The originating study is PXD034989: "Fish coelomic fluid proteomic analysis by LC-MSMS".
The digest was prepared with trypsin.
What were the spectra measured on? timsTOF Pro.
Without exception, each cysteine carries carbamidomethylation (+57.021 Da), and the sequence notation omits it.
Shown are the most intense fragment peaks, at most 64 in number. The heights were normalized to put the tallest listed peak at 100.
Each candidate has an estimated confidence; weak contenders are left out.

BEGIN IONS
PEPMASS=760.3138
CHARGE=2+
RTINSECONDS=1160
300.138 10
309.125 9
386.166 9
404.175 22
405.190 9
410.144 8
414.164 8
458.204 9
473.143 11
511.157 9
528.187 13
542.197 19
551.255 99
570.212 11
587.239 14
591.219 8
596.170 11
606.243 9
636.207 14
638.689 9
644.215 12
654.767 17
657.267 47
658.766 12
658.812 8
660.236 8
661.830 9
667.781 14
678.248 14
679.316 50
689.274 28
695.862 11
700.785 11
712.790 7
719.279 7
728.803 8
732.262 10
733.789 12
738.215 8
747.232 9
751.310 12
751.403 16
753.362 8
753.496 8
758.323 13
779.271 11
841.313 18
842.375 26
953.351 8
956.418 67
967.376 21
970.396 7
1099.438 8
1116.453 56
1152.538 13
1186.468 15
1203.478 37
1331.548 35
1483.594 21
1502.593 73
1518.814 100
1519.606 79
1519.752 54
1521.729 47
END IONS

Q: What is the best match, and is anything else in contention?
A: STQSCNYQFDNR (0.99)

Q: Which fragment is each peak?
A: 386.166 is b4-H2O, 404.175 is b4, 551.255 is y4, 657.267 is y10-H2O 2+, 660.236 is b6-H2O, 678.248 is b6, 679.316 is y5, 751.310 is prec-H2O 2+, 841.313 is b7, 842.375 is y6, 956.418 is y7, 1186.468 is y9-NH3, 1203.478 is y9, 1331.548 is y10

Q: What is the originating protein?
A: Apolipoprotein B-100-like (apoba, A0A8C2EHD3, Cyprinus carpio), residues 233 to 244.